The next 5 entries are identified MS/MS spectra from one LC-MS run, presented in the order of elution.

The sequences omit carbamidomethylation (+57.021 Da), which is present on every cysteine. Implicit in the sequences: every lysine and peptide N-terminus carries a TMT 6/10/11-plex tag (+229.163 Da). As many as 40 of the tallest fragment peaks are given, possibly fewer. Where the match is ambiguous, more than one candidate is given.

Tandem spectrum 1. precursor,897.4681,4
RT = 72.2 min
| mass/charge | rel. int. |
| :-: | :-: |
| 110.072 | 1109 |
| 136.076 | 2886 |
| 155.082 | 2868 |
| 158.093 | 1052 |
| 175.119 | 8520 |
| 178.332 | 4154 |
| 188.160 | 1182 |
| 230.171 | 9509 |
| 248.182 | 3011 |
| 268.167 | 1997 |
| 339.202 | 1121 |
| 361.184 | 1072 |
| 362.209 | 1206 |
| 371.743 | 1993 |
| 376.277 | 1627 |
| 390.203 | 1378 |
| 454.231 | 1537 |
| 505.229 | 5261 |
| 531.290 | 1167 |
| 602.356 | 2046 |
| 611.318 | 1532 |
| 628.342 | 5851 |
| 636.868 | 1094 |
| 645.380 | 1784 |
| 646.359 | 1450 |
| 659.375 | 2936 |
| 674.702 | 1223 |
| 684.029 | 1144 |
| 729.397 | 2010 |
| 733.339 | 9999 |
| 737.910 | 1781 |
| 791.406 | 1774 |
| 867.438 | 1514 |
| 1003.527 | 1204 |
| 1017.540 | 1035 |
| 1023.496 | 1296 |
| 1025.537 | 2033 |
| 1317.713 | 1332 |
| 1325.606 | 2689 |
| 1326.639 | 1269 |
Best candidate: CDIDIRKDLYANNVLSGGTTMYPGIADR
Posterior probability: 0.90
Molecular formula: C149[13C]8H254N40[15N]2O49S2; Share of listed intensity explained: 67%; Order not fixed by the main ion series: I3-D4, I5-D8, L9-N13, V14-T19, T20-M21, G24-I25, A26-D27
Ions assigned: 175.119 [y(1)] | 361.184 [y(3)] | 531.290 [y(5)] | 628.342 [y(6)] | 791.406 [y(7)] | 1023.496 [y(9)] | 390.203 [b(1)] | 505.229 [b(2)] | 733.339 [b(4)] | 737.910 [b(8) 2+] | 1025.537 [b(13) 2+] | 684.029 [b(13) 3+] | 158.093 [y(1)-NH3] | 611.318 [y(6)-NH3] | 729.397 [b(8)-NH3 2+] | 362.209 [a(1)] | 155.082 [internal PG] | 268.167 [internal PGI] | 339.202 [internal PGIA] | 454.231 [internal PGIAD] | 136.076 [Imm-Y] | 230.171 [whole tag]

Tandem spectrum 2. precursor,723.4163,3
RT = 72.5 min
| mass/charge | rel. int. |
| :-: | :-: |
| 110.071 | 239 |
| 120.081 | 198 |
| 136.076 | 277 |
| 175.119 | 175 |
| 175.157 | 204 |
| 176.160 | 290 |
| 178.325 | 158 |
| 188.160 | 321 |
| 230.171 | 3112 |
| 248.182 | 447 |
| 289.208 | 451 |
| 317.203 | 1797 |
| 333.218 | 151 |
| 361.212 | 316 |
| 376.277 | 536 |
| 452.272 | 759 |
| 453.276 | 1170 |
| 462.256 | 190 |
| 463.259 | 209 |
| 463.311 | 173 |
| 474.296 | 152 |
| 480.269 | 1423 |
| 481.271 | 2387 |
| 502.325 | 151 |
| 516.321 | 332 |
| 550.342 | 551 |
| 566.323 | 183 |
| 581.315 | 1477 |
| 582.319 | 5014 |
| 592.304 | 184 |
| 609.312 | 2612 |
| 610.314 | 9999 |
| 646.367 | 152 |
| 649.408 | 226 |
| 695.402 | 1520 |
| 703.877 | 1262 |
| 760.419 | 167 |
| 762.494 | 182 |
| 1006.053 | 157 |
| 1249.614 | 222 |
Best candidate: MLKAEMEDLVSSK
Posterior probability: 0.90
Molecular formula: C86[13C]12H169N18[15N]3O28S2; Share of listed intensity explained: 19%; Organism: Homo sapiens; Order not fixed by the main ion series: K3-E5, M6-E7
Ions assigned: 376.277 [y(1)] | 463.311 [y(2)] | 550.342 [y(3)] | 649.408 [y(4)] | 762.494 [y(5)] | 361.212 [b(1)] | 474.296 [b(2)] | 516.321 [b(5) 2+] | 646.367 [b(7) 2+] | 703.877 [b(8) 2+] | 760.419 [b(9) 2+] | 1249.614 [y(9)-NH3] | 333.218 [a(1)] | 230.171 [whole tag]

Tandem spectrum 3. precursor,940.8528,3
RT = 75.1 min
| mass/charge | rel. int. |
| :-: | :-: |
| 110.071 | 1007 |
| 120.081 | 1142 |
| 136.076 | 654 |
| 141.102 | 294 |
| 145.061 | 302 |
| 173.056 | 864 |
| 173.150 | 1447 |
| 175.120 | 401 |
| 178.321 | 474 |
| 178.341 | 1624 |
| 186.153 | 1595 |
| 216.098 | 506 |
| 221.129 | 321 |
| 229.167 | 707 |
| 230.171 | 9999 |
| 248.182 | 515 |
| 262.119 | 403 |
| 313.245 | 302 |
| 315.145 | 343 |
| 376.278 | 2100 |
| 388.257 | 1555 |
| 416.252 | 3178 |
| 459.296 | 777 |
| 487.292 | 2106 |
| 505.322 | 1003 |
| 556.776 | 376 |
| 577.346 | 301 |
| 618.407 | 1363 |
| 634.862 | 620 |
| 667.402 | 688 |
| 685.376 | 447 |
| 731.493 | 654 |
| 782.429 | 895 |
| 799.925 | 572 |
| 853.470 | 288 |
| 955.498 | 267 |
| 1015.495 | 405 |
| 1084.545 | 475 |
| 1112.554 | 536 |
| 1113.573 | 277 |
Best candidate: WAPPKDDGGSEITNYILEK
Posterior probability: 0.99
Molecular formula: C120[13C]12H205N26[15N]3O38; Share of listed intensity explained: 65%; Organism: Homo sapiens; Order not fixed by the main ion series: P3-D6, G8-E11, I12-Y15
Ions assigned: 376.278 [y(1)] | 505.322 [y(2)] | 618.407 [y(3)] | 731.493 [y(4)] | 416.252 [b(1)] | 487.292 [b(2)] | 577.346 [b(6) 2+] | 634.862 [b(7) 2+] | 799.925 [b(11) 2+] | 955.498 [b(14)-NH3 2+] | 388.257 [a(1)] | 459.296 [a(2)] | 667.402 [internal PPKD] | 685.376 [internal PKDD] | 782.429 [internal PPKDD] | 136.076 [Imm-Y] | 230.171 [whole tag]

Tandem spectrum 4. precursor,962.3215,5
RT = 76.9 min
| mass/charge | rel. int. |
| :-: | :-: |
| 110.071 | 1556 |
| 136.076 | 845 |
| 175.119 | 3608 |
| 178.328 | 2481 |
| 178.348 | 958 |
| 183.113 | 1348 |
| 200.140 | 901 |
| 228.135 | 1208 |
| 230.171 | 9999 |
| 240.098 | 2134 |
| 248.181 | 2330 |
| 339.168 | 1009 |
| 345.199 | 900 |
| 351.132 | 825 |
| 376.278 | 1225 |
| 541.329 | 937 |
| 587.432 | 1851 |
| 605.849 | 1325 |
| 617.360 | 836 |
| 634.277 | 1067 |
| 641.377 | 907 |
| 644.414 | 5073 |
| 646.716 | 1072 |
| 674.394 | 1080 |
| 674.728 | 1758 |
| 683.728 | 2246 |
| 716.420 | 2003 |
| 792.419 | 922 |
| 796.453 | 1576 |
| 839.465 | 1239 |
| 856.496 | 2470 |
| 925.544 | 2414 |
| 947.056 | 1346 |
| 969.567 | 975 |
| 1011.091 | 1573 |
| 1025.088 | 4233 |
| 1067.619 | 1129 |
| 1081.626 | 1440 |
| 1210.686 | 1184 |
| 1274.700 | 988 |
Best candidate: KVHEEEIRELQAQLQEQQVQVEMDMSKPDLTAALR
Posterior probability: 0.90
Molecular formula: C198[13C]12H351N54[15N]3O66S2; Share of listed intensity explained: 63%; Organism: Homo sapiens; Order not fixed by the main ion series: V2-E5, I7-Q11, A12-Q13, Q15-D24, M25-K27, P28-D29, L30-L34
Ions assigned: 175.119 [y(1)] | 644.414 [y(6)] | 856.496 [y(8)] | 716.420 [y(11) 2+] | 587.432 [b(1)] | 541.329 [b(5) 2+] | 1210.686 [b(6)] | 605.849 [b(6) 2+] | 925.544 [b(11) 2+] | 617.360 [b(11) 3+] | 1025.088 [b(13) 2+] | 683.728 [b(13) 3+] | 1081.626 [b(14) 2+] | 839.465 [y(8)-NH3] | 796.453 [b(9)-NH3 2+] | 200.140 [internal QV-CO] | 228.135 [internal QV] | 110.071 [Imm-H] | 230.171 [whole tag]

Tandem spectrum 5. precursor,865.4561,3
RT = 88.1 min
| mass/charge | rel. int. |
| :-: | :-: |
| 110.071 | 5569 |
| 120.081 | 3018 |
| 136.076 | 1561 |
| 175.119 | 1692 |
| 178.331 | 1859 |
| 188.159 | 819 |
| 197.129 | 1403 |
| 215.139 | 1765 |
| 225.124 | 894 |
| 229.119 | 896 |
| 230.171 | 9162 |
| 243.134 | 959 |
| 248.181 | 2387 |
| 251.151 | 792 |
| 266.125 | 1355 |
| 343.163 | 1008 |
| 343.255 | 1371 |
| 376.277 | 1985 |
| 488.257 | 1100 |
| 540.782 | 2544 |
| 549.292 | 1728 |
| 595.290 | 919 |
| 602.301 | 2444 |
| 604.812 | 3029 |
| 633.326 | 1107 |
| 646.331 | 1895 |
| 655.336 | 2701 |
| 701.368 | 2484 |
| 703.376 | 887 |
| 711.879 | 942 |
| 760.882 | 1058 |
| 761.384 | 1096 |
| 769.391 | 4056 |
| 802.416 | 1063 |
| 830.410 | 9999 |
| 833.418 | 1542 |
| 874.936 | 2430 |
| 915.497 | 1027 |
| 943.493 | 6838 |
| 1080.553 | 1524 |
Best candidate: EENVEIHQTLDQTLLELNNL
Posterior probability: 0.99
Molecular formula: C109[13C]4H185N28[15N]O40; Share of listed intensity explained: 79%; Order not fixed by the main ion series: E1-E2, T13-L20
Ions assigned: 488.257 [b(2)] | 602.301 [b(3)] | 701.368 [b(4)] | 830.410 [b(5)] | 943.493 [b(6)] | 1080.553 [b(7)] | 540.782 [b(7) 2+] | 604.812 [b(8) 2+] | 655.336 [b(9) 2+] | 711.879 [b(10) 2+] | 769.391 [b(11) 2+] | 833.418 [b(12) 2+] | 229.119 [y(2)-NH3] | 343.163 [y(3)-NH3] | 646.331 [b(9)-H2O 2+] | 760.882 [b(11)-NH3 2+] | 874.936 [b(13)-H2O 2+] | 802.416 [a(5)] | 915.497 [a(6)] | 197.129 [internal TL-H2O] | 215.139 [internal TL] | 225.124 [internal EI-H2O] | 243.134 [internal EI] | 251.151 [internal IH] | 266.125 [internal HQ] | 110.071 [Imm-H] | 230.171 [whole tag] | 761.384 [b(11)-NH3 2+ M+1]

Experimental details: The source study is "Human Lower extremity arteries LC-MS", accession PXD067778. The origin of the sample is Homo sapiens. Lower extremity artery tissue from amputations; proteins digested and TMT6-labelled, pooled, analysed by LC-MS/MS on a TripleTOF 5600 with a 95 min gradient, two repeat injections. Recorded for this sample: material: lower extremity artery. Digestion was done with trypsin. Spectra were recorded on TripleTOF 5600 using HCD fragmentation.